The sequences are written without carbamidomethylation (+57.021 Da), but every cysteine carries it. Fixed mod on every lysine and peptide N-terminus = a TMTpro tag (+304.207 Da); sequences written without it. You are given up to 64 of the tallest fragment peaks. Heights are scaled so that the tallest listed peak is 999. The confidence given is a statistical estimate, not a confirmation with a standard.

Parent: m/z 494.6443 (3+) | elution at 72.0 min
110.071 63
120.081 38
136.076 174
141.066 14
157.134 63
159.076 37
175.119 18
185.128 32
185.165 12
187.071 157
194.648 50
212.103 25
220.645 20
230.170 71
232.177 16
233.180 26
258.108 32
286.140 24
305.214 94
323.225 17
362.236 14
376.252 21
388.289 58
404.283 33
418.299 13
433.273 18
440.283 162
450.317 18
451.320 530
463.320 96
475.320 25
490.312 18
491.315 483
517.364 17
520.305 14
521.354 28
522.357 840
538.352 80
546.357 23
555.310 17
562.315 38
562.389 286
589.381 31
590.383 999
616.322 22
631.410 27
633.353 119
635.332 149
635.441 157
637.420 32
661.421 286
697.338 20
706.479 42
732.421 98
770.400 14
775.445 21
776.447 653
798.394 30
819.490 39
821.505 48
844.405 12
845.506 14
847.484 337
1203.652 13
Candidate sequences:
* DAAAVLVSK [very likely]
Formula: C54[13C]14H118N12[15N]4O19
Theoretical neutral mass: 1480.9110 Da
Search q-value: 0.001
Neutral mass: 1480.911 Da
Residues the ladder does not order: D1-A3
Labelled peaks: tag ion = 305.214; y1 = 451.320; y2 = 538.352; b3 = 562.315; b4 = 633.353; y3 = 637.420; b5 = 732.421; b6 = 845.506

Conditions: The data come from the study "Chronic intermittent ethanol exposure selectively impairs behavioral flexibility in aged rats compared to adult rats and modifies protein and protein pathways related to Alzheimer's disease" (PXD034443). Taxon: Rattus norvegicus. Experimental condition: material: hippocampus; time: young adult (8 weeks old at start); tmt mix: ethanol gavage and water gavage rats; fraction: 7. The proteins were cleaved with trypsin. Instrument for these spectra: Q Exactive HF.